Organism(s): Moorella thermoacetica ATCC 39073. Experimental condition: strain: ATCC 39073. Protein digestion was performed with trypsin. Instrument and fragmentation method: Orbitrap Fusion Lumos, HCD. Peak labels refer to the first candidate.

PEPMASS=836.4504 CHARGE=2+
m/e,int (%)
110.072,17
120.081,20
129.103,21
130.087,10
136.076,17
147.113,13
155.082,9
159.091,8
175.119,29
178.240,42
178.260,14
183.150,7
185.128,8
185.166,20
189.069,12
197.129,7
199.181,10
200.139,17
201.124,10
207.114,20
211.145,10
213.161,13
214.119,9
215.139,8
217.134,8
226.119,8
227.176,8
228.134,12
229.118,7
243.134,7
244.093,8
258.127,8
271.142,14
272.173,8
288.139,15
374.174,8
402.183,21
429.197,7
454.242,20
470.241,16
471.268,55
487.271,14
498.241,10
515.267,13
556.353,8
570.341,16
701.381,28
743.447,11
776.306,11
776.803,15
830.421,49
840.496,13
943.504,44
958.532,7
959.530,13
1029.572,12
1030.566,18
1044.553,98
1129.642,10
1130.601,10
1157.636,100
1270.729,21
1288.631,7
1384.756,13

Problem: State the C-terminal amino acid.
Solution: R = arginine.

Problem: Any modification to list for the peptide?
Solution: The answer is no.

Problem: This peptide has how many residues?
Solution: Its length is 15 residues.

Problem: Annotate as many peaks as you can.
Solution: 175.119 is y1; 471.268 is y4; 570.341 is y5; 701.381 is y6; 830.421 is y7; 943.504 is y8; 1044.553 is y9; 1157.636 is y10; 1270.729 is y11; 1384.756 is y12; 189.069 is b2; 288.139 is b3; 402.183 is b4; 515.267 is b5; 454.242 is y4-NH3; 498.241 is b5-NH3; 487.271 is a5; 197.129 is internal VP; 199.181 is internal IL-CO; 200.139 is internal NI-CO; 214.119 is internal VN; 215.139 is internal LT; 226.119 is internal PQ; 227.176 is internal IL; 228.134 is internal NI; 243.134 is internal LE; 271.142 is internal GVN; 374.174 is internal LEM

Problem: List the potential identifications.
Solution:
1) MGVNILTLEMVPQAR | firm